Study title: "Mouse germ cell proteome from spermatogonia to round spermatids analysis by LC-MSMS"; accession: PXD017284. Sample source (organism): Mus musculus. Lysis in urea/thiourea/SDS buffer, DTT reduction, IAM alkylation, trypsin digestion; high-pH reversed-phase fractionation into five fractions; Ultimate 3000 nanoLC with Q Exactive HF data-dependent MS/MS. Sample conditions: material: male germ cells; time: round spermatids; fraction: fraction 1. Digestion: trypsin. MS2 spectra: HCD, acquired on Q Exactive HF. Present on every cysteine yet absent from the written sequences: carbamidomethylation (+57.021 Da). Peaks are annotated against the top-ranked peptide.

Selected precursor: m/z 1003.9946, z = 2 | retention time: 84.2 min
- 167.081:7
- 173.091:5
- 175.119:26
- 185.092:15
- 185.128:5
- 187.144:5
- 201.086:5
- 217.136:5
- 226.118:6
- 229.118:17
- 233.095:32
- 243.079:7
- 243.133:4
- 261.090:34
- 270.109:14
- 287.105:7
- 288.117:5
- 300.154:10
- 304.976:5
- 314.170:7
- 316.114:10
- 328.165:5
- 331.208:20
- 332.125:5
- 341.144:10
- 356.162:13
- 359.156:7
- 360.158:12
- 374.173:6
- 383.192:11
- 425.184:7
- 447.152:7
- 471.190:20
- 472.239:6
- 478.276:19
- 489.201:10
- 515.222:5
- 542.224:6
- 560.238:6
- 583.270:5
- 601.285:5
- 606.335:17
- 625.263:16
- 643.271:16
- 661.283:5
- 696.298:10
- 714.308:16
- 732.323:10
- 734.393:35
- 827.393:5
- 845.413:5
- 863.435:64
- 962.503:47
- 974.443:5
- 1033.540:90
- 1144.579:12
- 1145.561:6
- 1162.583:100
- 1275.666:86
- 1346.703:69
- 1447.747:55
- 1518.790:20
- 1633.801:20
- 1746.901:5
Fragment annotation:
| m/z | ion |
|---|---|
| 175.119 | y1 +R |
| 331.208 | y3 +GV |
| 478.276 | y4 +F |
| 606.335 | y5 +Q |
| 734.393 | y6 +Q |
| 863.435 | y7 +E |
| 962.503 | y8 +V |
| 1033.540 | y9 +A |
| 1162.583 | y10 +E |
| 1275.666 | y11 +L |
| 1346.703 | y12 +A |
| 1447.747 | y13 +T |
| 1518.790 | y14 +A |
| 1633.801 | y15 +D |
| 1746.901 | y16 +L |
| 261.090 | b2 +EM |
| 374.173 | b3 +L |
| 489.201 | b4 +D |
| 560.238 | b5 +A |
| 661.283 | b6 +T |
| 732.323 | b7 +A |
| 845.413 | b8 +L |
| 974.443 | b9 +E |
| 1144.579 | y10-H2O |
| 1145.561 | y10-NH3 |
| 243.079 | b2-H2O |
| 356.162 | b3-H2O |
| 471.190 | b4-H2O |
| 542.224 | b5-H2O |
| 643.271 | b6-H2O |
| 714.308 | b7-H2O |
| 827.393 | b8-H2O |
| 233.095 | a2 |
| 173.091 | int AT |
| 185.128 | int AL |
| 201.086 | int EA |
| 229.118 | int LD |
| 243.133 | int LE |
| 270.109 | int DAT-H2O |
| 288.117 | int DAT |
| 300.154 | int LDA |
| 314.170 | int ALE |
| 359.156 | int DATA |
| 360.158 | int MLD |
ID: EMLDATALEAVEQQFGVR
Estimated confidence: 99%
PTMs: none | Theoretical neutral mass: 2005.9779 Da | Error: -1.6 ppm | Cleavages seen: 15 of 17 | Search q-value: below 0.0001 | Protein match: Protein kintoun (Dnaaf2, Q8BPI1) | Protein positions: 161-178 | Protein's organism: Mus musculus | Measured neutral mass: 2005.975 Da